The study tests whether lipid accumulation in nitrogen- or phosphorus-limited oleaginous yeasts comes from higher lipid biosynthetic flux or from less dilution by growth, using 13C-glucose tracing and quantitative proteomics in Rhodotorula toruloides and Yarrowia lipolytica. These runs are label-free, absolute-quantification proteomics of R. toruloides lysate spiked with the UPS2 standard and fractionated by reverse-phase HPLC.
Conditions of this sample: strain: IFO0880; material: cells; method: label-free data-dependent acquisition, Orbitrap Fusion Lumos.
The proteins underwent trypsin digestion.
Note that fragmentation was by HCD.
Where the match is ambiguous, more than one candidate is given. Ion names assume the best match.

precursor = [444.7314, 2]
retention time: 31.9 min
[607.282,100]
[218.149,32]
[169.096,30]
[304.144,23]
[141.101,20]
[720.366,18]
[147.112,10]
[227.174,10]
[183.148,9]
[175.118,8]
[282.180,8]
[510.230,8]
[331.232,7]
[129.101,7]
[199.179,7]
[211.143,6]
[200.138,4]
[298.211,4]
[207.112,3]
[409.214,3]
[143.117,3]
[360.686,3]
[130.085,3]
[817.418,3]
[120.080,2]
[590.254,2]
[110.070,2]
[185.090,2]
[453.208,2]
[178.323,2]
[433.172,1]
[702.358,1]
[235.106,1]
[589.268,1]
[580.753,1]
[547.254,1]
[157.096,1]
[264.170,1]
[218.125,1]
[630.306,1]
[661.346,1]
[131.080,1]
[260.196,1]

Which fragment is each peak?
- 141.10: a2
- 169.10: b2
- 175.12: y1
- 183.15: int(PL-CO)
- 211.14: int(PL)
- 264.17: b3-H2O
- 282.18: b3
- 304.14: y5++
- 360.69: y6++
- 409.21: y7++
- 433.17: int(PGYD)
- 453.21: y3
- 510.23: y4
- 589.27: y5-H2O
- 590.25: y5-NH3
- 607.28: y5
- 702.36: y6-H2O
- 720.37: y6
- 817.42: y7

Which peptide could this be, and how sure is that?
APLPGYDR
Reliability: 99%

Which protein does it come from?
BY PROTMAP: gi|647395139|emb|CDR36340.1| RHTO0S02e00650g1_1 [Rhodosporidium toruloides] (FGENESH: predicted gene_17.187, A0A0K3CR44, Rhodotorula toruloides), residues 133 to 140 (not unique: other genes encoding it, 3).

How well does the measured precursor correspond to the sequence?
Calc. m/z 444.7323, error -2.1 ppm.

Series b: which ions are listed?
b2 and b3.

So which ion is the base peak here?
That peak, m/z 607.282, is y5: the last 5 residues (PGYDR), charge 1+.